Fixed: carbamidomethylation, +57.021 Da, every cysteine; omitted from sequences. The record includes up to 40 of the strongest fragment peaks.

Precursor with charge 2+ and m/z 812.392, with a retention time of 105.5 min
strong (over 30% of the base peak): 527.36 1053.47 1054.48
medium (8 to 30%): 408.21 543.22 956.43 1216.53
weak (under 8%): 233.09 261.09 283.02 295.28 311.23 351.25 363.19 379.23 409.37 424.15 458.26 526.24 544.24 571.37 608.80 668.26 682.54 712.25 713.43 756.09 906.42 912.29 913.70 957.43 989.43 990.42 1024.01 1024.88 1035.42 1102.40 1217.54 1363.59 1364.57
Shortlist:
  LFFYPPFTTM[Oxidation]SKE (confident)
Modified residues: oxidation on M10; Calculated monoisotopic mass: 1622.7691 Da; Backbone bonds with an ion: 7 of 12; Neutral mass: 1622.769 Da
Ion assignments: 233.09 -> a2; 261.09 -> b2; 363.19 -> y3; 408.21 -> b3; 409.37 -> b3 13C; 527.36 -> y9++; 543.22 -> a4; 571.37 -> b4; 608.80 -> y10++; 668.26 -> b5; 712.25 -> y6; 713.43 -> y6 13C; 756.09 -> y12++; 912.29 -> b7; 956.43 -> y8; 957.43 -> y8 13C; 1035.42 -> y9-H2O; 1053.47 -> y9; 1054.48 -> y9 13C; 1216.53 -> y10; 1217.54 -> y10 13C; 1363.59 -> y11; 1364.57 -> y11 13C

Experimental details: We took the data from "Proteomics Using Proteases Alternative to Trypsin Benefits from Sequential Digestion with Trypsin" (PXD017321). The sample originates from Schizosaccharomyces pombe OY26. Experimental condition: strain: oy26; material: whole cell lysate; extract: in-gel digest with GluC. Enzyme used for proteolysis: Glu-C. Measured on LTQ Orbitrap Elite (CID). Low-resolution MS/MS; allow 0.5 m/z on fragment masses.